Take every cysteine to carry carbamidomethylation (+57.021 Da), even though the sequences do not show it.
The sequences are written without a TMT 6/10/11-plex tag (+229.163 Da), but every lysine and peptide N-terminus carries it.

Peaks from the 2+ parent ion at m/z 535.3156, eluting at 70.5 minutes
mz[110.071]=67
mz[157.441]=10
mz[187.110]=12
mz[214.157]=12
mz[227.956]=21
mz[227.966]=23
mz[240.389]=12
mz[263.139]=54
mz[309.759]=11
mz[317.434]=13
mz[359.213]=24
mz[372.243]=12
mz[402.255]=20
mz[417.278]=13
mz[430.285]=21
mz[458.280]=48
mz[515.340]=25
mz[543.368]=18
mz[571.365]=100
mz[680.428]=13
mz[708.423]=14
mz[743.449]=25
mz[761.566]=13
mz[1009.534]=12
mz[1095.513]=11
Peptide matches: {"EVIHVPF": "95%"}
Modifications: only the fixed ones
Elemental formula: C49[13C]4H81N10[15N]O12
Monoisotopic mass: 1068.6171 Da
Precursor mass error: -0.4 ppm
Cleavages seen: 5 of 6
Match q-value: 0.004
Protein: Ankyrin 2, isoform U (Ank2, M9MRX4)
Protein positions: 1249-1255
Order not shown by the fragments: P6-F7
Assigned peaks:
571.365: b3+
110.071: imm H
263.139: y2+
458.280: b2+
359.213: b1+
430.285: a2+
543.368: a3+
708.423: b4+
680.428: a4+

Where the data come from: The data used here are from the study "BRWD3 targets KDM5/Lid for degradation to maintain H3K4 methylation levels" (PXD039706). Derived from Drosophila melanogaster. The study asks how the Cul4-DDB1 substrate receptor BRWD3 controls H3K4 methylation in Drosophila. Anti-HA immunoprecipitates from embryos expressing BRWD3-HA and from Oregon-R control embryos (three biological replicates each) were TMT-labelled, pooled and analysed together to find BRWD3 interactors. Conditions of this sample: material: embryos; time: 18-24 h after egg laying; extract: anti-HA immunoprecipitation; mixed conditions: BRWD3-HA IP and Oregon-R control IP, 3 replicates each. Digestion of the proteins employed trypsin. The peptide ions were fragmented by HCD; the mass spectrometer was Orbitrap Fusion.